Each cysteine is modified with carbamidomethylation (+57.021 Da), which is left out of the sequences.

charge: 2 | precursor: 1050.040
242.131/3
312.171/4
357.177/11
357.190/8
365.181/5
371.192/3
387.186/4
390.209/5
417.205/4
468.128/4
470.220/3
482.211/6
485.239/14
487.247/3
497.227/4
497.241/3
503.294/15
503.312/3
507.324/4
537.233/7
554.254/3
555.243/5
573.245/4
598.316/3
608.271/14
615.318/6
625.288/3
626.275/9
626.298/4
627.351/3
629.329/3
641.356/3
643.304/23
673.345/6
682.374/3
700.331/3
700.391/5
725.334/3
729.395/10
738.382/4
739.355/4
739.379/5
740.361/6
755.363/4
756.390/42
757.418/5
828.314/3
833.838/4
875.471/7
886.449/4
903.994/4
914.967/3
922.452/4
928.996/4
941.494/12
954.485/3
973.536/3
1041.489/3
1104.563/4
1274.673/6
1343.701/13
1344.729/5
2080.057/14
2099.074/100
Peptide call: QDLQSALPSDAVSNAVIGWK (90%)
Mods: none; Calculated monoisotopic mass: 2098.0695 Da; Cleavages seen: 7 of 19; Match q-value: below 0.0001; Protein match: Uncharacterized protein C962.01 (SPCC962.01, O14065); Observed mass: 2098.065 Da
Matched peaks:
b(3)	357.177
internal-IGW	357.190
y(3)	390.209
b(4)	485.239
y(4)	503.294
b(5)-H2O	554.254
b(5)-NH3	555.243
y(12)-NH3^2	615.318
b(6)-H2O	625.288
b(6)-NH3	626.275
b(6)	643.304
b(7)-H2O	738.382
b(7)-NH3	739.355
b(7)	756.390
b(9)-H2O	922.452
y(9)	973.536
y(13)	1343.701
precursor	2099.074

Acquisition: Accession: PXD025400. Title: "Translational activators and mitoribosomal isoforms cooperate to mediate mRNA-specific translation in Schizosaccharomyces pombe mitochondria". Taxon: Schizosaccharomyces pombe 927. Conditions of this sample: material: mitochondria; extract: anti-cMyc immunoprecipitate. The digestion used trypsin. Mass spectrometer: timsTOF Pro.